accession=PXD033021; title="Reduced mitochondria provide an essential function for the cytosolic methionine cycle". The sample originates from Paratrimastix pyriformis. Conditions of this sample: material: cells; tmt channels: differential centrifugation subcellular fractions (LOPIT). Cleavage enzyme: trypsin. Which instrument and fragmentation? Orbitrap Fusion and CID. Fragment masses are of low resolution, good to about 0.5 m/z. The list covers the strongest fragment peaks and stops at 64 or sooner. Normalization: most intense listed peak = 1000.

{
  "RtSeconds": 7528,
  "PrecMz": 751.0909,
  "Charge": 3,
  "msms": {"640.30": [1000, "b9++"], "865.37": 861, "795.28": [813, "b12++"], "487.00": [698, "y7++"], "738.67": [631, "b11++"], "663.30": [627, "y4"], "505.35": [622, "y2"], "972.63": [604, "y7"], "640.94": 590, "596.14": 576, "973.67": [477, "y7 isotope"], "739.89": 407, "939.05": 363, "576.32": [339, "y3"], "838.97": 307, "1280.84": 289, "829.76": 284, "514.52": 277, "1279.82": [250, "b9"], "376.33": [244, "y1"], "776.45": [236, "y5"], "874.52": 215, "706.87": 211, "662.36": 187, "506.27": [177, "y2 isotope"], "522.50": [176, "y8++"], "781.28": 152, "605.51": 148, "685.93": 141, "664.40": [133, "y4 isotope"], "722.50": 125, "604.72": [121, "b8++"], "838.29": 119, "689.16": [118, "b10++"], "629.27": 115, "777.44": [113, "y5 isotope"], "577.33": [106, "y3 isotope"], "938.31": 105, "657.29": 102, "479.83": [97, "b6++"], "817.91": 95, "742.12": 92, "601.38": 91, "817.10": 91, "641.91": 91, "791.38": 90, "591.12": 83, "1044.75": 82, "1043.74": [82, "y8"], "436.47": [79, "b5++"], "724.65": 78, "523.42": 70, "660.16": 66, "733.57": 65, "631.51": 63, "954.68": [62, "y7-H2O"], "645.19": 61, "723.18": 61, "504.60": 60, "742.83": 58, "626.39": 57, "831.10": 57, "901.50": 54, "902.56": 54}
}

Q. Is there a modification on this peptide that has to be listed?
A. Yes: a TMT 6/10/11-plex tag on the N-terminus and a TMT 6/10/11-plex tag on K16.

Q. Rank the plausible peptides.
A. [TMT6plex]-IHFMLSSYAPVISAEK[TMT6plex]
Estimated confidence: confident, 99%

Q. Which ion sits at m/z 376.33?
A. Ion y1 is the peak at m/z 376.33: the last residue (K), charge 1+.